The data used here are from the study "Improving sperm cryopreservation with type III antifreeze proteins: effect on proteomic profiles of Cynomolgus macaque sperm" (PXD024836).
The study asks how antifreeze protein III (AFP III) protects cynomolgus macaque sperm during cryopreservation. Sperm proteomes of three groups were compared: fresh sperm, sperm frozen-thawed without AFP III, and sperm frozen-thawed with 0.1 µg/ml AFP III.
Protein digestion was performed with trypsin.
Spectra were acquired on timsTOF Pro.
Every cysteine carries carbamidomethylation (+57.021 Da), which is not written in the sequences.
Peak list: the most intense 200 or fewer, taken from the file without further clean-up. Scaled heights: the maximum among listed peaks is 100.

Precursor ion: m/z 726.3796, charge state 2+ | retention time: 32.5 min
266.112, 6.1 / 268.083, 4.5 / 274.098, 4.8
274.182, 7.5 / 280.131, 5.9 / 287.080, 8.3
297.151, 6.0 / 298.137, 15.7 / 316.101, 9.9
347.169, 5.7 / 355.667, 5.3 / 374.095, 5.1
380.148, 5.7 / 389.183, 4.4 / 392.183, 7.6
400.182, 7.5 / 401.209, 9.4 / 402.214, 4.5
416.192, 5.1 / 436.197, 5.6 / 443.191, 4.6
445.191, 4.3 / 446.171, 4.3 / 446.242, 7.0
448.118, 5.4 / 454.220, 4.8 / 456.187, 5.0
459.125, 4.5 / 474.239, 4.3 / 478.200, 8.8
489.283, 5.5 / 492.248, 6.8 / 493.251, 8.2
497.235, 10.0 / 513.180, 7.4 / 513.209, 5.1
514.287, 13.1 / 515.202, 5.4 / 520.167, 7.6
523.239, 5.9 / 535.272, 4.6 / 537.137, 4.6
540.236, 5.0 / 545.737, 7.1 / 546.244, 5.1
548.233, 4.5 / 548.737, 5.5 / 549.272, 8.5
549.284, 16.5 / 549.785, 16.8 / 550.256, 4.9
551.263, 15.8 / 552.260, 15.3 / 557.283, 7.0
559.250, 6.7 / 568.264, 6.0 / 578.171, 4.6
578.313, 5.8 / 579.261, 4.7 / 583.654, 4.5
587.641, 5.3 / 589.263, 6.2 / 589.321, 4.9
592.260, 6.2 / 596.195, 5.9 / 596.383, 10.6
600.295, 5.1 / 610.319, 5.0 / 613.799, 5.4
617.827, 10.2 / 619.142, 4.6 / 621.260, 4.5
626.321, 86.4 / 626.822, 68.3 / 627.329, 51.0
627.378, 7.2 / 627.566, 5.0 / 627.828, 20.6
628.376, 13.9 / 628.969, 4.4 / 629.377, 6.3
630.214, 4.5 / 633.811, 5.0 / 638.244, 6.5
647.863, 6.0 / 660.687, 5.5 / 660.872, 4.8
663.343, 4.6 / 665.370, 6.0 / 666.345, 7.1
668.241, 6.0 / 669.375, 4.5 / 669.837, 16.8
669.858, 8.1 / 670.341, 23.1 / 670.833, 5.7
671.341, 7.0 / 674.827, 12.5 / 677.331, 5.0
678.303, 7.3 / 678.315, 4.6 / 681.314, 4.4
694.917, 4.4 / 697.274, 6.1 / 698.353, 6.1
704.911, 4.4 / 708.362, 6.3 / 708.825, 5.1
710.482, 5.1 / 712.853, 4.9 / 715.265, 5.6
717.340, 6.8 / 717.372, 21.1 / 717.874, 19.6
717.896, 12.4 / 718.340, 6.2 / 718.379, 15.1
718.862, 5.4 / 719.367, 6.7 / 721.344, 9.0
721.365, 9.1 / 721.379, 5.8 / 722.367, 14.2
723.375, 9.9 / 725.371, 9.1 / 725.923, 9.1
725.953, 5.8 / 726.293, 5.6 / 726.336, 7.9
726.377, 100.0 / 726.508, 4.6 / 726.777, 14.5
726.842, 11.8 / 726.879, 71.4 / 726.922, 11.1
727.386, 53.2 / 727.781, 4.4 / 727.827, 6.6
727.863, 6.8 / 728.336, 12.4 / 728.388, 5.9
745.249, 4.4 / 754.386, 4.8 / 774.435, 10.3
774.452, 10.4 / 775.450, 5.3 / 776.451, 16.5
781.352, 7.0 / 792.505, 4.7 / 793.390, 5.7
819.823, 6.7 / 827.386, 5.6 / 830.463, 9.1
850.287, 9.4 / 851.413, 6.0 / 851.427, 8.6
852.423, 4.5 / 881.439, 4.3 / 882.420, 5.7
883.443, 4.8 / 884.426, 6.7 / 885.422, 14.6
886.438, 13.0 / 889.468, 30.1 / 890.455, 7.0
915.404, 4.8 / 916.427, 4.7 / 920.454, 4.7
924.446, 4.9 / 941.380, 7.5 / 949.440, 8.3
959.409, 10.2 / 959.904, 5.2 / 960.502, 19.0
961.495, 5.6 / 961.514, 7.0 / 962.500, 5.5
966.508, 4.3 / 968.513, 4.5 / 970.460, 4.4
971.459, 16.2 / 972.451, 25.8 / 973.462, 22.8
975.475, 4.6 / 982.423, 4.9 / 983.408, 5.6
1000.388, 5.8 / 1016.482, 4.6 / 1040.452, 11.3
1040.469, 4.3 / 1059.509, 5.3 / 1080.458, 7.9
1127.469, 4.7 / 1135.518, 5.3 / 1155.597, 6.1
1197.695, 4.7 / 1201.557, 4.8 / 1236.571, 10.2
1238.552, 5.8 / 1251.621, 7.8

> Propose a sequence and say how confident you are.
LSPGHADFILPER - very high

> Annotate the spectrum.
| m/z | ion |
|---|---|
| 401.209 | y3 |
| 514.287 | y4 |
| 627.378 | y5 |
| 774.452 | y6 |
| 889.468 | y7 |
| 960.502 | y8 |
| 549.284 | y9²⁺ |
| 1251.621 | y11 |
| 626.321 | y11²⁺ |
| 669.837 | y12²⁺ |
| 492.248 | b5 |
| 678.315 | b7 |
| 474.239 | b5-H2O |
| 920.454 | b9-H2O |
| 717.372 | prec-H2O²⁺ |
| 726.377 | prec²⁺ |
| 478.200 | internal PGHAD |
| 402.214 | y3 M+1 |
| 549.785 | y9²⁺ M+1 |
| 626.822 | y11²⁺ M+1 |
| 627.329 | y11²⁺ M+2 |
| 627.828 | y11²⁺ M+3 |
| 670.341 | y12²⁺ M+1 |
| 717.874 | prec-H2O²⁺ M+1 |
| 718.379 | prec-H2O²⁺ M+2 |
| 775.450 | y6 M+1 |
| 961.514 | y8 M+1 |

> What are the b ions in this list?
b5 and b7.

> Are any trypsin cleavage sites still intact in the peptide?
No.

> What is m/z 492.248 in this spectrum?
m/z 492.248, ion b5, the first 5 residues (LSPGH), charge 1+.

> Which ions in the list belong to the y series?
y3, y4, y5, y6, y7, y8, y9, y11 and y12.